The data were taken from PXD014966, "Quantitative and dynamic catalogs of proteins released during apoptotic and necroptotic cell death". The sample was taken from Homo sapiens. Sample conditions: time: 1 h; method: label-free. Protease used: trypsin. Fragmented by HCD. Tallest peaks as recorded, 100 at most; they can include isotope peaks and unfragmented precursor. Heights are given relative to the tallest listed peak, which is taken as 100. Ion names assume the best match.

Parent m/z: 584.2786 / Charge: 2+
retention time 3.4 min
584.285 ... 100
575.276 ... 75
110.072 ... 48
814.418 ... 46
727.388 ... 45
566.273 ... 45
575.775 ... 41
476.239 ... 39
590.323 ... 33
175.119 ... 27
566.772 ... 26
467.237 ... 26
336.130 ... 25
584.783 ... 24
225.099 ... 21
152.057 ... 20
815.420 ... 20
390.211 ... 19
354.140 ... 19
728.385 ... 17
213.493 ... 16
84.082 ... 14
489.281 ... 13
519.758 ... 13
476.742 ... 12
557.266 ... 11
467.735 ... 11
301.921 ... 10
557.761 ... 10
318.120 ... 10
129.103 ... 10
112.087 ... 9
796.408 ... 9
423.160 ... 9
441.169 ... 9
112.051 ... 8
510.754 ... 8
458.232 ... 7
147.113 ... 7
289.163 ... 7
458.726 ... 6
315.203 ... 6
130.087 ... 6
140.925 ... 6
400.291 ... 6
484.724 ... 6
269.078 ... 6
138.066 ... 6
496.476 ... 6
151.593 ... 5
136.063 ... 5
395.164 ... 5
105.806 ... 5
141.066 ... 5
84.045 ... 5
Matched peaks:
175.119 → y(1) +R
289.163 → y(2) +N
390.211 → y(3) +T
489.281 → y(4) +V
590.323 → y(5) +T
727.388 → y(6) +H
814.418 → y(7) +S
476.239 → y(8)++ +H
519.758 → y(9)++ +S
354.140 → b(3) +ESH
441.169 → b(4) +S
796.408 → y(7)-H2O
467.237 → y(8)-H2O++
510.754 → y(9)-H2O++
336.130 → b(3)-H2O
423.160 → b(4)-H2O
575.276 → prec-H2O++
225.099 → internal-SH
84.045 → immonium E-H2O
110.072 → immonium H
112.087 → immonium R-NH3
467.735 → y(8)-H2O++ 13C
476.742 → y(8)++ 13C
575.775 → prec-H2O++ 13C
728.385 → y(6) 13C
815.420 → y(7) 13C
Top hit: ESHSHTVTNR, almost certain
Formula: C46H74N18O18; Calculated monoisotopic mass: 1166.5428 Da; Protein: E3 SUMO-protein ligase PIAS1 (PIAS1, O75925); Location: 623-632; Organism: Homo sapiens; Observed mass: 1166.543 Da; Order taken from the database: none